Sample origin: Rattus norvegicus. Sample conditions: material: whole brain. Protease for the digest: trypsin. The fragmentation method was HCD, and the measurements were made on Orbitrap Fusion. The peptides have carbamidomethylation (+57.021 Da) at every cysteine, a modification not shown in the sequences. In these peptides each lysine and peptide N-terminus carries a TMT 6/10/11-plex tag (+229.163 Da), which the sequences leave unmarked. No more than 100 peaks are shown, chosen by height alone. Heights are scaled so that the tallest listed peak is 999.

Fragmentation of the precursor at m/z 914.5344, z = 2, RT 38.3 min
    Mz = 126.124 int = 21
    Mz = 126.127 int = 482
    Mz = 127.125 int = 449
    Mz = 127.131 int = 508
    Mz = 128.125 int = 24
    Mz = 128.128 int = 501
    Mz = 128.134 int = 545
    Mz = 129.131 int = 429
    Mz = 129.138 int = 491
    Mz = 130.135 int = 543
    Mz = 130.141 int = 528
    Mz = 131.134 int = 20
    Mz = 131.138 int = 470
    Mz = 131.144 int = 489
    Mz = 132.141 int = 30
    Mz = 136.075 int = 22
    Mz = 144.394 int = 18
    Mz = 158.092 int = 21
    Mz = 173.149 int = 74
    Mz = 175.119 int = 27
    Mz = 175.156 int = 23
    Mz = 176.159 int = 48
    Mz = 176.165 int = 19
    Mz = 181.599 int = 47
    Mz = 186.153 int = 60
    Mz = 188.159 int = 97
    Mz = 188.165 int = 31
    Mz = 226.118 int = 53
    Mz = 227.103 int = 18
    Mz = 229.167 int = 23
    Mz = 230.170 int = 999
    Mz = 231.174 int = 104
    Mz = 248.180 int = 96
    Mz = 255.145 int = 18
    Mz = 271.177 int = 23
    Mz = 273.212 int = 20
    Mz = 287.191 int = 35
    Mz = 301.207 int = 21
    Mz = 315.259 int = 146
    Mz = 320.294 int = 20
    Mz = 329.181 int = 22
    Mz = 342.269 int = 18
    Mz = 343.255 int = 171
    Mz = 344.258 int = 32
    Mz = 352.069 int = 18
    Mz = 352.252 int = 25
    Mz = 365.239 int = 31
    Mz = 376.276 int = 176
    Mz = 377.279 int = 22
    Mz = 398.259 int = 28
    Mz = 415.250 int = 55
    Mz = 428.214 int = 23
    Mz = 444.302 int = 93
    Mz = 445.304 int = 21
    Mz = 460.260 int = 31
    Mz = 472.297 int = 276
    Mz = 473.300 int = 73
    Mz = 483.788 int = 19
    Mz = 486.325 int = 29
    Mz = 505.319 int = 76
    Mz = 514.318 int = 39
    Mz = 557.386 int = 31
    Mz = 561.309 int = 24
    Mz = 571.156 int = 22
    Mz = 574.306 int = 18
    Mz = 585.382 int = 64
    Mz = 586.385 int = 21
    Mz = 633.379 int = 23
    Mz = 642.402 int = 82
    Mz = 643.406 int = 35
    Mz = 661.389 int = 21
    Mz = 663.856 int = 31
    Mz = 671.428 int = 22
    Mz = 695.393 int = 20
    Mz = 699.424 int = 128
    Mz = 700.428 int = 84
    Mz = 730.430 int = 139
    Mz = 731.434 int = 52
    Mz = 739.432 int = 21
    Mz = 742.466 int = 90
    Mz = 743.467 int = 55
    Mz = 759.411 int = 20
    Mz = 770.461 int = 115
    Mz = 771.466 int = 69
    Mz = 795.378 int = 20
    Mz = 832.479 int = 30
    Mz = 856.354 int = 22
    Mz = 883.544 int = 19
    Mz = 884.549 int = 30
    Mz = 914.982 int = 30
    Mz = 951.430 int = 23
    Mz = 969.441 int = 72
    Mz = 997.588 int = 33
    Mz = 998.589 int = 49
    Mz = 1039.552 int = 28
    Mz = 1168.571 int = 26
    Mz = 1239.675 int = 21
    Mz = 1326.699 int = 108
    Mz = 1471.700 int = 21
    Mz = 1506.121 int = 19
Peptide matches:
* LELGGALNTPQEK, very strong
PTMs: only the fixed ones
Chemical formula: C75[13C]8H140N18[15N]2O25
Monoisotopic mass: 1827.0508 Da
Mass error: +1.9 ppm
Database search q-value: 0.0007
Precursor neutral mass: 1827.054 Da
Residues the ladder does not order: none
Identified fragments:
reporter: 126.124
reporter: 126.127
reporter: 127.125
reporter: 127.131
reporter: 128.125
reporter: 128.128
reporter: 128.134
reporter: 129.131
reporter: 129.138
reporter: 130.135
reporter: 130.141
reporter: 131.134
reporter: 131.138
reporter: 131.144
reporter isotope: 132.141
tag ion: 230.170
tag ion isotope: 231.174
a1: 315.259
internal LNT: 329.181
b1: 343.255
b1 isotope: 344.258
y1: 376.276
y1 isotope: 377.279
a2: 444.302
a2 isotope: 445.304
b2: 472.297
b2 isotope: 473.300
y2: 505.319
a3: 557.386
b3: 585.382
b3 isotope: 586.385
y3: 633.379
b4: 642.402
b4 isotope: 643.406
a5: 671.428
b5: 699.424
b5 isotope: 700.428
y4: 730.430
y4 isotope: 731.434
a6: 742.466
a6 isotope: 743.467
b6: 770.461
b6 isotope: 771.466
b7: 883.544
b8: 997.588